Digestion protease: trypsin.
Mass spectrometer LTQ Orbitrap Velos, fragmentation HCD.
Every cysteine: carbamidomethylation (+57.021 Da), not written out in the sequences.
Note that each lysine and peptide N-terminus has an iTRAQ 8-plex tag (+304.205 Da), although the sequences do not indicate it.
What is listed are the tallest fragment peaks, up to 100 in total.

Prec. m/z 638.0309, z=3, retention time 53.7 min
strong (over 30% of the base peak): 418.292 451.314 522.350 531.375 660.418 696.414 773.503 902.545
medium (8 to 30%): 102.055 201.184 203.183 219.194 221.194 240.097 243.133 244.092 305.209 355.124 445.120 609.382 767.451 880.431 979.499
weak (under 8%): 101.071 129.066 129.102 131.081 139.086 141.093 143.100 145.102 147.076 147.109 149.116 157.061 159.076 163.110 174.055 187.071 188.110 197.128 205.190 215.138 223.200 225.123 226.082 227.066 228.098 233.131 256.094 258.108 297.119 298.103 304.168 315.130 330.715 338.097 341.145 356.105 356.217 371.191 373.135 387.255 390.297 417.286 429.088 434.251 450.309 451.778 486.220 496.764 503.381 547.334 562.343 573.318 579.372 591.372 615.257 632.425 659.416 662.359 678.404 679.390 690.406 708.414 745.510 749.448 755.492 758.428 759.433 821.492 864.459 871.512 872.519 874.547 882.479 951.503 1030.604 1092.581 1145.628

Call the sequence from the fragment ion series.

Neutral mass 1911.071 Da (precursor m/z 638.0309, 3+).

With water plus a proton (19.018) as the starting point, the y ladder from the C-terminus reads:
y1 451.314: +432.296 = K(+304.21)
y2 522.350: +71.036 = A
y3 609.382: +87.032 = S
y4 696.414: +87.032 = S
y5 767.451: +71.037 = A
y6 882.479: +115.028 = D
Last y ion to MH+: 1029.60 = residues left unassigned

Take a proton (1.007) as the start and read the b series from the N-terminus:
b1 418.292: +417.285 = L/I with the terminal +304.21
b2 531.375: +113.083 = L/I
b3 660.418: +129.043 = E
b4 773.503: +113.085 = L/I
b5 902.545: +129.042 = E
b6 1030.604: +128.059 = Q
b7 1145.628: +115.024 = D

The sequence assigned to this spectrum is LLELEQDASSAK, and its computed mass is 1911.077 Da. Note that the steps do not separate L from I.

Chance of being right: 0.99
Explained peaks:
- 451.314: y1
- 522.350: y2
- 609.382: y3
- 696.414: y4
- 767.451: y5
- 882.479: y6
- 418.292: b1
- 531.375: b2
- 660.418: b3
- 773.503: b4
- 902.545: b5
- 1030.604: b6
- 1145.628: b7
- 591.372: y3-H2O
- 678.404: y4-H2O
- 679.390: y4-NH3
- 749.448: y5-H2O
- 864.459: y6-H2O
- 496.764: y7-H2O^2+
- 755.492: b4-H2O
- 390.297: a1
- 503.381: a2
- 632.425: a3
- 745.510: a4
- 874.547: a5
- 131.081: int. AS-CO
- 159.076: int. AS
- 187.071: int. DA
- 215.138: int. LE-CO
- 225.123: int. LE-H2O
- 240.097: int. EQ-H2O
- 243.133: int. LE
- 244.092: int. QD
- 258.108: int. EQ
- 315.130: int. QDA
- 355.124: int. EQD-H2O
- 356.217: int. LEL
- 371.191: int. LEQ
- 373.135: int. EQD
- 486.220: int. LEQD
- 101.071: immonium Q
- 102.055: immonium E
- 305.209: tag ion